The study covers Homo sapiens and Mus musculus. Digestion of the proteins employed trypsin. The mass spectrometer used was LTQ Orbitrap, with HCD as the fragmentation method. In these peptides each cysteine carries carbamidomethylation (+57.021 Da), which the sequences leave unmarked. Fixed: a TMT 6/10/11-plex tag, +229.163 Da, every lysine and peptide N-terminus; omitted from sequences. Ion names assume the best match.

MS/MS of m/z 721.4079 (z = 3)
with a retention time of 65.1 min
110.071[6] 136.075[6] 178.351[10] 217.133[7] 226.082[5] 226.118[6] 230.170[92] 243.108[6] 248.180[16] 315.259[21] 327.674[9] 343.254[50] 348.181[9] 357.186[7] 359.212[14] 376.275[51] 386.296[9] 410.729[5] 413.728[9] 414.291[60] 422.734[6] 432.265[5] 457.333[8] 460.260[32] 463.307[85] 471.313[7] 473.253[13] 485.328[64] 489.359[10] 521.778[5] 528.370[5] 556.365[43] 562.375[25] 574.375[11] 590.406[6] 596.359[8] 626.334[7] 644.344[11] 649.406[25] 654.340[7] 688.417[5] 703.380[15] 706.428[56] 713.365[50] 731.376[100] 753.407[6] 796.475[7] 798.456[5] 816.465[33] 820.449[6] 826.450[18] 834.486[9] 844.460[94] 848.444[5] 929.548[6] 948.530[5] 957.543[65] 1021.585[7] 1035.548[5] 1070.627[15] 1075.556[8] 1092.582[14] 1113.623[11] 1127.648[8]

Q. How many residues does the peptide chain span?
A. Residues: 17.

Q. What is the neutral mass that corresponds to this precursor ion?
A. 2161.202 Da, i.e. (m/z − 1.00728) × 3.

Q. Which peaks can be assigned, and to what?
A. 376.275 -> y1, 463.307 -> y2, 562.375 -> y3, 649.406 -> y4, 706.428 -> y5, 834.486 -> y6, 948.530 -> y7, 1092.582 -> y9, 359.212 -> b1, 460.260 -> b2, 644.344 -> b4, 731.376 -> b5, 844.460 -> b6, 957.543 -> b7, 1070.627 -> b8, 1127.648 -> b9, 688.417 -> y5-H2O, 1075.556 -> y9-NH3, 626.334 -> b4-H2O, 713.365 -> b5-H2O, 826.450 -> b6-H2O, 432.265 -> a2, 703.380 -> a5, 816.465 -> a6, 929.548 -> a7, 243.108 -> internal-NQ, 230.170 -> tag ion

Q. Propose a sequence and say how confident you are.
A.
1) ETPSSILLGSNQGSVSK (99%)